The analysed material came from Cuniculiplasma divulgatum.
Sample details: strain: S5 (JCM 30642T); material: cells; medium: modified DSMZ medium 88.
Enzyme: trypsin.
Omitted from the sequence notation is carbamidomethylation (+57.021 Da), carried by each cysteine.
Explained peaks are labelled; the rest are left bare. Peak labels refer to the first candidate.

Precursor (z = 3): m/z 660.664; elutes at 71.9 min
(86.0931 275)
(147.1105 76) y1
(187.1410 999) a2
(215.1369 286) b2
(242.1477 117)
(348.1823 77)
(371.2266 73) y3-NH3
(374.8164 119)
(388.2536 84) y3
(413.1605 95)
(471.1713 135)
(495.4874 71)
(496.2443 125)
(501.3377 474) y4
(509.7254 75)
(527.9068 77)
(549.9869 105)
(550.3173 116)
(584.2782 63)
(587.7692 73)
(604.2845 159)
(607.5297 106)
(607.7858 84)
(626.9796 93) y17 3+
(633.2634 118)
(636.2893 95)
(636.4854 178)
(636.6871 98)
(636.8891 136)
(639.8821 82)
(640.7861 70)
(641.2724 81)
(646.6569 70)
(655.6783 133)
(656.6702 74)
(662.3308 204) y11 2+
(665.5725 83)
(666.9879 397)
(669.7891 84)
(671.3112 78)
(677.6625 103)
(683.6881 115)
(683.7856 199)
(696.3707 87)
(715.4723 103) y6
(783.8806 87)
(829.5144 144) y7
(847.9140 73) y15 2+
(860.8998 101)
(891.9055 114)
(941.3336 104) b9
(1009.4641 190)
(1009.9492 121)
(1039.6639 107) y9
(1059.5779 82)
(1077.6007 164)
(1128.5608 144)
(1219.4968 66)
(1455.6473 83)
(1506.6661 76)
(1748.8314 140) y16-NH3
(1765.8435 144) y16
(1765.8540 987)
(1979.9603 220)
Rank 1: TLAENAGMDPINTLIQLK plus a calcium ion in place of two protons (+37.947 Da), site not determined, probability 0.90
Source protein: Thermosome subunit alpha (CPM_1359, A0A1N5VEY8) | Measured neutral mass: 1978.970 Da